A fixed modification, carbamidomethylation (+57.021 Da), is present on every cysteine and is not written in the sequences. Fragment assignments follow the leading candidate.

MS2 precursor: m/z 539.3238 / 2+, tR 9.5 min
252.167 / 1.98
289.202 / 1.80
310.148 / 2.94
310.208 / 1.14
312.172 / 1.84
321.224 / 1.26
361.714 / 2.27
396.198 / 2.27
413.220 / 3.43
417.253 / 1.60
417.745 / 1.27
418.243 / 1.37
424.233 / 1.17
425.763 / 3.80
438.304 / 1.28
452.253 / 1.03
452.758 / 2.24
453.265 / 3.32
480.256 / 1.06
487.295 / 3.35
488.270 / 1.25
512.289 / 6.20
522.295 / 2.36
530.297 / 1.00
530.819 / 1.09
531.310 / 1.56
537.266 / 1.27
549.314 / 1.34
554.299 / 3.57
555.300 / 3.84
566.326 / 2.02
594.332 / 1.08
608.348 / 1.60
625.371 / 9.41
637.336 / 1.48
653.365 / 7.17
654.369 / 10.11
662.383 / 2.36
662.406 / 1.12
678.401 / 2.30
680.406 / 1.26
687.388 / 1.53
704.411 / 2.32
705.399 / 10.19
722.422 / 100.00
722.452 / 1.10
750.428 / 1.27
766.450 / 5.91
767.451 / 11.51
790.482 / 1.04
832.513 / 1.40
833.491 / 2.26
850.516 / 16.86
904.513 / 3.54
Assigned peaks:
internal PLV	310.208
y2	312.172
y6++	361.714
y3-NH3	396.198
y3	413.220
y7-NH3++	417.253
y7++	425.763
internal KPLV	438.304
y4	512.289
y5-NH3	608.348
y5	625.371
y6-H2O	704.411
y6-NH3	705.399
y6	722.422
y7-H2O	832.513
y7-NH3	833.491
y7	850.516
Peptide matches:
#1 NIKPLVTHR - firm, 99%
Modifications: none
Elemental formula: C48H84N16O12
Calculated monoisotopic mass: 1076.6455 Da
Precursor mass error: -11.5 ppm
Explained intensity: 64%
Bond coverage: 6 of 8
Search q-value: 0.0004
Precursor neutral mass: 1076.633 Da

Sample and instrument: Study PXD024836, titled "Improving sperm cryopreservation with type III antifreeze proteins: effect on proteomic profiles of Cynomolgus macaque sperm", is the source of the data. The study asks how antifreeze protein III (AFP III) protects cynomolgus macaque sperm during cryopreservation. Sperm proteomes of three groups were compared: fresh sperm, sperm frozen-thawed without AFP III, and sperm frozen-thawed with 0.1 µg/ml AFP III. Sample details: organism: Macaca fascicularis; material: sperm. Protein cleavage by trypsin. Recorded on timsTOF Pro.